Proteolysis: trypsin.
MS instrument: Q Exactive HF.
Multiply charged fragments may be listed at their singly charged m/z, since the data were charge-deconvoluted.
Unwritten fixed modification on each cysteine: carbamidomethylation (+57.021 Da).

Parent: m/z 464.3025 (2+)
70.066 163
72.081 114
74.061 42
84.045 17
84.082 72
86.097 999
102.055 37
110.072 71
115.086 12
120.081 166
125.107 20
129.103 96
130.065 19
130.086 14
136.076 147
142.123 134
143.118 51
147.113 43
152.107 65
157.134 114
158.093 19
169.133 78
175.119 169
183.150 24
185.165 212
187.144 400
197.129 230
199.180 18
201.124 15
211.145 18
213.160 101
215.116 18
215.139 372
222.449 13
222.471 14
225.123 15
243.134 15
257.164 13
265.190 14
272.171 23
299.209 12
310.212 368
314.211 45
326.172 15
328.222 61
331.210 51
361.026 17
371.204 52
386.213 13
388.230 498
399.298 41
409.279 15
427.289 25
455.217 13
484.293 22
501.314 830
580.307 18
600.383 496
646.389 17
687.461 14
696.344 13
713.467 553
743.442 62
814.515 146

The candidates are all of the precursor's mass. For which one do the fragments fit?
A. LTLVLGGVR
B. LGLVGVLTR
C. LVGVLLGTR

LTLVLGGVR, listed as A.

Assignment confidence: 0.99
Peak labels: y1 175.119; y3 331.210; y4 388.230; y5 501.314; y6 600.383; y7 713.467; y8 814.515; b2 215.139; b3 328.222; b4 427.289; y1-17 158.093; y4-17 371.204; b2-18 197.129; b3-18 310.212; b4-18 409.279; a2 187.144; a4 399.298; LV-28 internal 185.165; LV internal 213.160; immonium V 72.081; immonium T 74.061; immonium L/I 86.097